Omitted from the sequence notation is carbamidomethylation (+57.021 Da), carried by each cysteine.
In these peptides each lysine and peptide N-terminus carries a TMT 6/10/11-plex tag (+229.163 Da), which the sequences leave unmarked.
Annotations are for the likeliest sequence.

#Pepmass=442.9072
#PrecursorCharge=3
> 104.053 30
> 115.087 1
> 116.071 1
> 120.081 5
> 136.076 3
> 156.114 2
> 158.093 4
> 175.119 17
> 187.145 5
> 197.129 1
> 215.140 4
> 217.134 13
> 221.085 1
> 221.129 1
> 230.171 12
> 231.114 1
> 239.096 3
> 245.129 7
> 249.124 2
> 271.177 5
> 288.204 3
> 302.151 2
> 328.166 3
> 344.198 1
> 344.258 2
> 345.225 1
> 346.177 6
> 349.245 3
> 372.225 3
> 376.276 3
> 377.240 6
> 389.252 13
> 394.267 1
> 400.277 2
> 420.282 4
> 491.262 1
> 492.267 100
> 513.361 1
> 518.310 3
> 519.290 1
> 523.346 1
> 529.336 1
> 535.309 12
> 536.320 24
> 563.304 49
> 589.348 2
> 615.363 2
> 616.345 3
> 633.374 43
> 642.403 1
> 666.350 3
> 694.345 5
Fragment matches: 175.119 -> y1, 288.204 -> y2, 389.252 -> y3, 536.320 -> y4, 633.374 -> y5, 377.240 -> b1, 492.267 -> b2, 563.304 -> b3, 694.345 -> b4, 158.093 -> y1-NH3, 271.177 -> y2-NH3, 372.225 -> y3-NH3, 518.310 -> y4-H2O, 519.290 -> y4-NH3, 615.363 -> y5-H2O, 616.345 -> y5-NH3, 349.245 -> a1, 535.309 -> a3, 666.350 -> a4, 187.145 -> internal TL-CO, 197.129 -> internal TL-H2O, 215.140 -> internal TL, 217.134 -> internal PF-CO, 221.129 -> internal FT-CO, 231.114 -> internal FT-H2O, 245.129 -> internal PF, 249.124 -> internal FT, 328.166 -> internal PFT-H2O, 346.177 -> internal PFT, 104.053 -> imm(M), 120.081 -> imm(F), 230.171 -> cleaved tag
Best hit: FDAMPFTLR
Assignment confidence: high
Other contenders: nothing close
PTMs: only the fixed ones | Elemental formula: C59[13C]4H96N13[15N]O15S | Precursor mass error: -0.5 ppm | Cleavages seen: 8 of 8 | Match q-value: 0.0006 | Source protein: Proliferation-associated protein 2G4 (PA2G4, Q9UQ80) | Protein positions: 273-281 | Residues whose order the peaks leave open: none

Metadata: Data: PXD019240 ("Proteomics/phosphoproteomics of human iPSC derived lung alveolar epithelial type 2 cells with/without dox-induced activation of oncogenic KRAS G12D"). Source species: Homo sapiens. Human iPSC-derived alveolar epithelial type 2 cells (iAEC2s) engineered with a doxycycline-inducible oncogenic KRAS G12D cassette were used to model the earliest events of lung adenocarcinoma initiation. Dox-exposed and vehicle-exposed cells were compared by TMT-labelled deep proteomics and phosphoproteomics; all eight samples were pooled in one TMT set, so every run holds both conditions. Experimental condition: strain: iPSC line with NKX2-1 GFP and SFTPC tdTomato reporters; material: iPSC-derived alveolar epithelial type 2 cells; genotype: doxycycline-inducible KRAS G12D in AAVS1; extract: whole proteome; tmt mix: doxycycline vs vehicle. The proteins underwent trypsin digestion. The mass spectrometer used for acquisition was Q Exactive HF-X. Multiply charged fragments may be listed at their singly charged m/z, since the data were charge-deconvoluted.